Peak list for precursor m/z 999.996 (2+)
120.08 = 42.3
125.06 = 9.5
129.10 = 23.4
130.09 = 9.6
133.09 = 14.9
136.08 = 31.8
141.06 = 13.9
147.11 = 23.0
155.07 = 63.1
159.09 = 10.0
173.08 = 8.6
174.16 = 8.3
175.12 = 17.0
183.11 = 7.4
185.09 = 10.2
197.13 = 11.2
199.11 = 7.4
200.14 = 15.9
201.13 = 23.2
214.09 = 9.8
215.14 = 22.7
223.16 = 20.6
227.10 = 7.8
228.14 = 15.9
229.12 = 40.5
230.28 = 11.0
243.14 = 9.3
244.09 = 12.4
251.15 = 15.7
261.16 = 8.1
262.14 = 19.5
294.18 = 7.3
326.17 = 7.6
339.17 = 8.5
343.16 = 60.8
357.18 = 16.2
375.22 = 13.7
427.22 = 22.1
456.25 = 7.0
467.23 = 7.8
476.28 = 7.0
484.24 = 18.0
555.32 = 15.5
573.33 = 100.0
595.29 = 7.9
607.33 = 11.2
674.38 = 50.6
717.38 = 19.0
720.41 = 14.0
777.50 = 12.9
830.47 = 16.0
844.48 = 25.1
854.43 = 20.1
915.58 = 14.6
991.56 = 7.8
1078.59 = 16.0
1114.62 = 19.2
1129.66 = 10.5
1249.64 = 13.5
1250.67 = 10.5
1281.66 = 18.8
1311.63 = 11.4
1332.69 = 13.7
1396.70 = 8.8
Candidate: VENLFM(+15.99)GNSFGITPTLDK, 0.99
Mods: oxidation on M6 | Calculated mass: 1997.9768 Da | Bonds covered: 14 of 17 | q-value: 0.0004 | Protein match: Rap guanine nucleotide exchange factor 6 (RAPGEF6, Q8TEU7) | Protein's organism: Homo sapiens | Measured neutral mass: 1997.977 Da | Stretches of unproven order: V1-E2, G7-N8, G11-I12
Assignments: 120.08 -> imm. F | 129.10 -> y1-H2O | 130.09 -> y1-NH3 | 147.11 -> y1 | 197.13 -> int IT-H2O | 199.11 -> int TP | 200.14 -> int NL-CO | 201.13 -> a2 | 215.14 -> int IT | 228.14 -> int NL | 229.12 -> b2 | 244.09 -> int EN | 261.16 -> int LF | 262.14 -> y2 | 339.17 -> int ENL-H2O | 343.16 -> b3 | 357.18 -> int ENL | 375.22 -> y3 | 427.22 -> int PTLD | 456.25 -> b4 | 476.28 -> y4 | 555.32 -> y5-H2O | 573.33 -> y5 | 674.38 -> y6 | 844.48 -> y8 | 991.56 -> y9 | 1078.59 -> y10 | 1249.64 -> y12 | 1332.69 -> y13-CH4SO | 1396.70 -> y13

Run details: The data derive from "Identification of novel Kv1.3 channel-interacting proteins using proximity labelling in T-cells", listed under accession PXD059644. Organism of origin: Homo sapiens. Proximity-labelling proteomics to find proteins interacting with the Kv1.3 potassium channel in Jurkat T cells. TurboID was fused to the N or C terminus of Kv1.3, or to a C-terminal fusion lacking the PDZ-binding motif, and stably expressed. Biotinylated proteins (streptavidin pull-down) and whole-cell proteomes were compared with untransduced control cells (n=3 per group). Recorded for this sample: strain: Jurkat clone E6-1; material: cells; medium: RPMI-1640 with 10% FBS. Proteolytic enzyme: trypsin. MS used: Q Exactive. Fragment m/z values are singly charged equivalents where a charge could be assigned, and as recorded otherwise.